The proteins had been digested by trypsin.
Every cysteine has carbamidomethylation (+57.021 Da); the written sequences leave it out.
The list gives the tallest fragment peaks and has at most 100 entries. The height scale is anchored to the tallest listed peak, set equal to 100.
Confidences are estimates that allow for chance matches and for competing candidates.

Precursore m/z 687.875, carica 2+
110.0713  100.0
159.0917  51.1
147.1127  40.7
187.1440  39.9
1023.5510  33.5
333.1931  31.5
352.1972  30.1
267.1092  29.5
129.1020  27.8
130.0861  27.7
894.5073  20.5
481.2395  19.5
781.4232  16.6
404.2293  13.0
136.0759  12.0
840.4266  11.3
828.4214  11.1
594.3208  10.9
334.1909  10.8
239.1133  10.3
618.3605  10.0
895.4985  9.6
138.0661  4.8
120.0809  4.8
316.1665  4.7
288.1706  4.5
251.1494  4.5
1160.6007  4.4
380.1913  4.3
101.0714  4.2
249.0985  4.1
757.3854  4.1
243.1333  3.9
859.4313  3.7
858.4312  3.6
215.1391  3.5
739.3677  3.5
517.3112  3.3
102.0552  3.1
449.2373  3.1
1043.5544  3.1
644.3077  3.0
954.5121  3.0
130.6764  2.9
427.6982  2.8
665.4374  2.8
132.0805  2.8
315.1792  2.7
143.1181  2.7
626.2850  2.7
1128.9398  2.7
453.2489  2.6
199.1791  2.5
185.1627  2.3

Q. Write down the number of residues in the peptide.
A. It has 11 residues.

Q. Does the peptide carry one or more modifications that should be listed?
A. No modifications to list.

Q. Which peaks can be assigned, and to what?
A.
147.11 y1+
333.19 y2+
404.23 y3+
517.31 y4+
618.36 y5+
781.42 y6+
894.51 y7+
1023.55 y8+
1160.60 y9+
215.14 b2+
352.20 b3+
481.24 b4+
594.32 b5+
757.39 b6+
858.43 b7+
129.10 y1-H2O+
130.09 y1-NH3+
315.18 y2-H2O+
316.17 y2-NH3+
334.19 b3-H2O+
739.37 b6-H2O+
840.43 b7-H2O+
187.14 a2+
239.11 internal-HE-CO
243.13 internal-EI
249.10 internal-HE-H2O
251.15 internal-LH
267.11 internal-HE
380.19 internal-LHE
449.24 internal-YTLA
102.06 E immonium
110.07 H immonium
136.08 Y immonium
159.09 W immonium
859.43 b7+ isotope

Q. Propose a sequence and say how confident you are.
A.
  TLHEIYTLAWK (0.99)

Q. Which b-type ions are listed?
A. b2, b3, b4, b5, b6 and b7.

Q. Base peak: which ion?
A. It is H immonium at m/z 110.0713: the immonium ion of histidine.